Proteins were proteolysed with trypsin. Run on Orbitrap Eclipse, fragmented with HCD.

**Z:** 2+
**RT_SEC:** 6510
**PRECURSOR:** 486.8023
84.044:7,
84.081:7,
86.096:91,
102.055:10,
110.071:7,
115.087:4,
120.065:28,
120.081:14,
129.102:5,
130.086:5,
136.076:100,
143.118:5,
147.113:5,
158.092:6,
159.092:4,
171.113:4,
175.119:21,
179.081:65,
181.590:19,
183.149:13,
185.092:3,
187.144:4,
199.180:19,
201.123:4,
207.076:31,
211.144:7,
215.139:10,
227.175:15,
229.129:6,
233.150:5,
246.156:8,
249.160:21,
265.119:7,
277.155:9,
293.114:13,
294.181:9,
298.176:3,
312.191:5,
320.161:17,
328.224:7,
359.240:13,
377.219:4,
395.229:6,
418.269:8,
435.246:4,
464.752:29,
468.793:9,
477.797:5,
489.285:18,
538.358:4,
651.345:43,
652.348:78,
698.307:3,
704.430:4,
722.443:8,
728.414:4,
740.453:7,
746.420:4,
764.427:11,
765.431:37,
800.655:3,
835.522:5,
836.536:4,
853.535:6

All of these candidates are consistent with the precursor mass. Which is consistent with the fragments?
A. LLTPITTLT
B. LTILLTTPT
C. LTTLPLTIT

Answer: A

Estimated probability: 98%
Explained peaks: Imm-L/I (86.096); y1-H2O (102.055); y1 (120.065); a2 (199.180); y2-H2O (215.139); b2 (227.175); y2 (233.150); int LTP-H2O (294.181); int LTP (312.191); b3 (328.224); y4 (435.246); precursor-H2O 2+ (477.797); b5 (538.358); b7-H2O (722.443); y7-H2O (728.414); b7 (740.453); y7 (746.420); b8-H2O (835.522); b8 (853.535)